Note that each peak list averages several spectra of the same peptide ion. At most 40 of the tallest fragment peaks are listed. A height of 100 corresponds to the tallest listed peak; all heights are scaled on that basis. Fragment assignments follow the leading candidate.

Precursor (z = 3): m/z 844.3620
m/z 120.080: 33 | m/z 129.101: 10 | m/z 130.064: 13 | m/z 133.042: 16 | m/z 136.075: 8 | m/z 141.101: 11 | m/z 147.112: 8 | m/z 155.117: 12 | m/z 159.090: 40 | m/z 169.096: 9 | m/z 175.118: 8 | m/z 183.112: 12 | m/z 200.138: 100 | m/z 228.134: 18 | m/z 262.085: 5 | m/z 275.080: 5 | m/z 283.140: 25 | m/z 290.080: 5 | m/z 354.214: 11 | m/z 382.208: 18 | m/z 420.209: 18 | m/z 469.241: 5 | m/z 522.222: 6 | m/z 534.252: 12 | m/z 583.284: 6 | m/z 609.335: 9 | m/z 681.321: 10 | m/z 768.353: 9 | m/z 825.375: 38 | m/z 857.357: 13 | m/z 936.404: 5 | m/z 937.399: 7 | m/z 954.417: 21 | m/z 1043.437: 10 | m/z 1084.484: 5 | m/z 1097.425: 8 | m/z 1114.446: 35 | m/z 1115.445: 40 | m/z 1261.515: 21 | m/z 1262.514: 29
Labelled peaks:
ion	m/z
y1	147.11
y4	420.21
y5	534.25
y6	681.32
y7	768.35
y8	825.38
y9	954.42
y10	1114.45
y11	1261.52
b2	228.13
b6	609.34
b10	1084.48
y1-18	129.10
y9-18	936.40
y10-17	1097.43
a2	200.14
int(PA-28)	141.10
int(PA)	169.10
int(C[Carbamidomethyl]E-28)	262.09
int(NC[Carbamidomethyl])	275.08
int(PAN)	283.14
int(C[Carbamidomethyl]E)	290.08
int(PANV)	382.21
int(PANVS)	469.24
int(PANVSN)	583.28
immonium F	120.08
immonium C(cam)	133.04
immonium W	159.09
y10 iso1	1115.45
y11 iso1	1262.51
Putative peptide: NIPANVSNC[Carbamidomethyl]NWFC[Carbamidomethyl]EGSFNGSEK
Probability correct: 0.99
Modifications: carbamidomethylation on C9 and carbamidomethylation on C13 | Molecular formula: C107H155N31O37S2 | Intensity explained: 85% | Bond coverage: 12 of 21 | Stretches of unproven order: N1-I2, P3-V6, S7-N10, G19-E21

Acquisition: This one is from Homo sapiens. Fragmentation method: HCD.